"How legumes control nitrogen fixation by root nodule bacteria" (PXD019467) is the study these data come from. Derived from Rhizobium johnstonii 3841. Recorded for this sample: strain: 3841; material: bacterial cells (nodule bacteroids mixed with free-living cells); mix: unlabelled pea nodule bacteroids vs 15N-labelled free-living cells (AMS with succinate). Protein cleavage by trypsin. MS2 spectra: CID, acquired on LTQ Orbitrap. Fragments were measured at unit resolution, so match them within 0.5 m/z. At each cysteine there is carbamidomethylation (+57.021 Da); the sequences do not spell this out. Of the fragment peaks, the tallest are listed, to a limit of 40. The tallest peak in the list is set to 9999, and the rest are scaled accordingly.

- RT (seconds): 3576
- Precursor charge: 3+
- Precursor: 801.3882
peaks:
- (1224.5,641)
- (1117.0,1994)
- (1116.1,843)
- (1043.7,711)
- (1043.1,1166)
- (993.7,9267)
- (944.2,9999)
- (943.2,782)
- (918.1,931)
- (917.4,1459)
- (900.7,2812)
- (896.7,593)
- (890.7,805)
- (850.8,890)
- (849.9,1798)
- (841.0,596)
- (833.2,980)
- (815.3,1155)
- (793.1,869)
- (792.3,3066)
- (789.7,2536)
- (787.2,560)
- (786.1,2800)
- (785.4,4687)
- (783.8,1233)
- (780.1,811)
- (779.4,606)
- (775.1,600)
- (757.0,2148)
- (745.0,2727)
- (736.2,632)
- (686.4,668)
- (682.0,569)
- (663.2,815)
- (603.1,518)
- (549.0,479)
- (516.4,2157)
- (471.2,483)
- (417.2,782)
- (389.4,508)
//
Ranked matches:
#1 VAFVVSTEGGMDIEAVAHDTPEK | 99%
Modified residues: none
Theoretical neutral mass: 2401.1471 Da
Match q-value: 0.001
From protein: Succinate--CoA ligase [ADP-forming] subunit beta (sucC, Q1MAW1)
Residues: 131-153
Species: Rhizobium johnstonii
Matched peaks: 549.0 is y_10 2+; 663.2 is y_12 2+; 757.0 is y_14 2+; 785.4 is y_15 2+; 849.9 is y_16 2+; 900.7 is y_17 2+; 944.2 is y_18 2+; 993.7 is y_19 2+; 1043.1 is y_20 2+; 1117.0 is y_21 2+; 417.2 is b_4; 516.4 is b_5; 833.2 is b_8; 890.7 is b_9; 779.4 is y_7-H2O; 841.0 is y_16-H2O 2+; 686.4 is b_7-H2O; 745.0 is b_15-H2O 2+ or y_21 3+